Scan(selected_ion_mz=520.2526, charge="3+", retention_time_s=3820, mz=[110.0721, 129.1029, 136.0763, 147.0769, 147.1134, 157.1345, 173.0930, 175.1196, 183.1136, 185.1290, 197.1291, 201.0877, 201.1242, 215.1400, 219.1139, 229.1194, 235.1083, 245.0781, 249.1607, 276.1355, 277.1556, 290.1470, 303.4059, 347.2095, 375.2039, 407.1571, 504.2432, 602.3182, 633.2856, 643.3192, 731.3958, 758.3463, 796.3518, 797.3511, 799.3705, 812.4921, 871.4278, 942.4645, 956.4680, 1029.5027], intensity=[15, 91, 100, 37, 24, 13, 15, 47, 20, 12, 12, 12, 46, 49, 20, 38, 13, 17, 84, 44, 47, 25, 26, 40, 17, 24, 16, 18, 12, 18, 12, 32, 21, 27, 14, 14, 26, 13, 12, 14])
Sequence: LDEATSALDTHTER
Confidence: 0.99
Modifications: none | Calculated mass: 1557.7271 Da | Precursor error: +5.7 ppm | Bond coverage: 7 of 13 | Source protein: ATP-binding cassette sub-family B member 6 (Hmt-1, Q9VF20) | Location: 736-749 | Measured neutral mass: 1557.736 Da
Ions assigned: 175.1196 (y1), 643.3192 (y5), 758.3463 (y6), 871.4278 (y7), 942.4645 (y8), 1029.5027 (y9), 229.1194 (b2), 201.1242 (a2), 110.0721 (immonium H)

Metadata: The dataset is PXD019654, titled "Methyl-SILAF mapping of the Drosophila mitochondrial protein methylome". The analysed material came from Drosophila melanogaster. Protein cleavage by trypsin. The fragments were produced by HCD.